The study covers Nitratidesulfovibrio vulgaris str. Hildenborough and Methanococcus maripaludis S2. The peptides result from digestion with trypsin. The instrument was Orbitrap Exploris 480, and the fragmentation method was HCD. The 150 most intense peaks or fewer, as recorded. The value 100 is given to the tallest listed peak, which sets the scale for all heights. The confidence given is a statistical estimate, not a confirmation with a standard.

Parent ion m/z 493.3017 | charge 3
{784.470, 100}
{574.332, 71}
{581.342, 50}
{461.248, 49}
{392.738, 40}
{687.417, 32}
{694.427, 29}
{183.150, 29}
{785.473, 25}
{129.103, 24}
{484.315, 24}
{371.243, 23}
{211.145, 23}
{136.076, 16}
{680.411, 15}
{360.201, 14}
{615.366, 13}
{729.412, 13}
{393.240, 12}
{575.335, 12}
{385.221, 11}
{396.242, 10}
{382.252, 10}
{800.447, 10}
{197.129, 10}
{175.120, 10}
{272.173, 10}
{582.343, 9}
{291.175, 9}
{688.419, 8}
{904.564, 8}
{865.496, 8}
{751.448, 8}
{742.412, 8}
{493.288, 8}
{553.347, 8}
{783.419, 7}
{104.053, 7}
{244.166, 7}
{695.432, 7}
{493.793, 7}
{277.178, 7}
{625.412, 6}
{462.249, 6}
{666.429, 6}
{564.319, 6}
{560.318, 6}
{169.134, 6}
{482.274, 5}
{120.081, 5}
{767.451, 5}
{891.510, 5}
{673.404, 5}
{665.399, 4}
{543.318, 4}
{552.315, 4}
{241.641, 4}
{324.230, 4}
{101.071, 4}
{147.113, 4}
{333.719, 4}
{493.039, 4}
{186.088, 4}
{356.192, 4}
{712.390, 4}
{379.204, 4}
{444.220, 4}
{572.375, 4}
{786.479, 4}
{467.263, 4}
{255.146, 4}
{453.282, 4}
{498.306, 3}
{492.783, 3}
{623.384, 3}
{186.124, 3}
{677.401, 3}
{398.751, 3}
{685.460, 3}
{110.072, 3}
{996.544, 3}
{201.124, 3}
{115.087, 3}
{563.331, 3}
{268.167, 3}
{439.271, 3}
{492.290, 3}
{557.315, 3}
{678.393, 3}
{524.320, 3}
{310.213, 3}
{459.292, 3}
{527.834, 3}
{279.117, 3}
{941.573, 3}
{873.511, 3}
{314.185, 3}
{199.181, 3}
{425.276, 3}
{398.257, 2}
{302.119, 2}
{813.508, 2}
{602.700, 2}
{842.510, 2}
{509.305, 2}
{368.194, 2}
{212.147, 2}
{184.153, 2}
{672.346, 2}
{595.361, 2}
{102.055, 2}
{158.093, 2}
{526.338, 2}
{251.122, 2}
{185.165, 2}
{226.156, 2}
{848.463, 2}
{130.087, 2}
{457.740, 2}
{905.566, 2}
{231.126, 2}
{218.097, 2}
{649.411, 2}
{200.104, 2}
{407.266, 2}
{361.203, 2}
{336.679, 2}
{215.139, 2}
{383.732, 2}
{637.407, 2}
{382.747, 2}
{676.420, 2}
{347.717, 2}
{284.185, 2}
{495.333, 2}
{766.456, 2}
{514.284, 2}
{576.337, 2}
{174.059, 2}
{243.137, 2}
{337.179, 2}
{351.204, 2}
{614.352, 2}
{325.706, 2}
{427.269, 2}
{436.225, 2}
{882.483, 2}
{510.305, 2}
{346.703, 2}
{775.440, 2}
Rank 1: GKQAPVIPLITGQR, confident
Mods: none
Elemental formula: C66H116N20O18
Calculated mass: 1476.8776 Da
Error: +3.8 ppm
Cleavages seen: 11 of 13
Protein's organism: Methanococcus maripaludis
Measured neutral mass: 1476.883 Da
Matched peaks:
immonium Q	101.071
y1-NH3+	158.093
PV-CO internal	169.134
y1+	175.120
IP-CO internal	183.150
IP-CO internal 13C	184.153
GQ internal	186.088
b2+	186.124
PV internal	197.129
QA internal	200.104
IP internal	211.145
IP internal 13C	212.147
IT internal	215.139
y4++	231.126
b5++	241.641
APV internal	268.167
b6++	291.175
PVI internal	310.213
b3+	314.185
IPL internal	324.230
b7++	347.717
y3+	360.201
y3+ 13C	361.203
b4-NH3+	368.194
y7-H2O++	383.732
b4+	385.221
y7++	392.738
y7++ 13C	393.240
b8++	396.242
PVIP internal	407.266
PLIT internal	425.276
y4-NH3+	444.220
y4+	461.248
y4+ 13C	462.249
b5+	482.274
a6+	553.347
b6-H2O+	563.331
b6-NH3+	564.319
y5+	574.332
y5+ 13C	575.335
y5+ 13C2	576.337
b6+	581.342
b6+ 13C	582.343
a7+	666.429
b7-H2O+	676.420
b7-NH3+	677.401
y6+	687.417
y6+ 13C	688.419
b7+	694.427
b7+ 13C	695.432
y7-H2O+	766.456
y7+	784.470
y7+ 13C	785.473
y7+ 13C2	786.479
b9+	904.564
b9+ 13C	905.566
Looks chimeric with: KQNLPVANMIVPR (3+), giving y2+ 272.173, y3+ 371.243, y5+ 615.366, b6+ 680.411, y6+ 729.412, b7+ 751.448, y7+ 800.447, b8+ 865.496